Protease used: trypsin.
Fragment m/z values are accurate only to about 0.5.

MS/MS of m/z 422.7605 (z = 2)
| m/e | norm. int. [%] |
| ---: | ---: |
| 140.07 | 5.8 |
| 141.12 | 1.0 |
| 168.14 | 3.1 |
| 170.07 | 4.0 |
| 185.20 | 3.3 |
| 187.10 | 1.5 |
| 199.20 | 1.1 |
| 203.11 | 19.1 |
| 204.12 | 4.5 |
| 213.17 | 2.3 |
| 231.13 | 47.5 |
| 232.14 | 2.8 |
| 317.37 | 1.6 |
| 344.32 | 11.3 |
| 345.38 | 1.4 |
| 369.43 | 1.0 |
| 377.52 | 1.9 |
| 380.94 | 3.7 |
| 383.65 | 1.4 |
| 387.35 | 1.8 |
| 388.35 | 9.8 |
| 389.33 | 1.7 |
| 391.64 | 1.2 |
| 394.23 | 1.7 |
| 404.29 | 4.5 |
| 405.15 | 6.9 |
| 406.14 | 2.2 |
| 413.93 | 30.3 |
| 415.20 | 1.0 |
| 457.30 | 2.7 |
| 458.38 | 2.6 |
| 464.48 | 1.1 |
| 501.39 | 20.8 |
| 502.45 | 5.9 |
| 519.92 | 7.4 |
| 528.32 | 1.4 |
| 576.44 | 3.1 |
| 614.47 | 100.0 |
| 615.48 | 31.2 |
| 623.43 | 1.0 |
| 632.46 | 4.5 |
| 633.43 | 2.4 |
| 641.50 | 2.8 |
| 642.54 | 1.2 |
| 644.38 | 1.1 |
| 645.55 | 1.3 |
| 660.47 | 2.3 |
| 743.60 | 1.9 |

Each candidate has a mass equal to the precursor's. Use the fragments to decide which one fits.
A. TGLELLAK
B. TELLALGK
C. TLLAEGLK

B

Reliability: 99%
Matched peaks: 203.11 (a2), 213.17 (b2-H2O), 231.13 (b2), 344.32 (b3), 388.35 (y4), 389.33 (y4 isotope), 413.93 (precursor-H2O++), 457.30 (b4), 501.39 (y5), 502.45 (y5 isotope), 614.47 (y6), 615.48 (y6 isotope), 641.50 (b6), 642.54 (b6 isotope)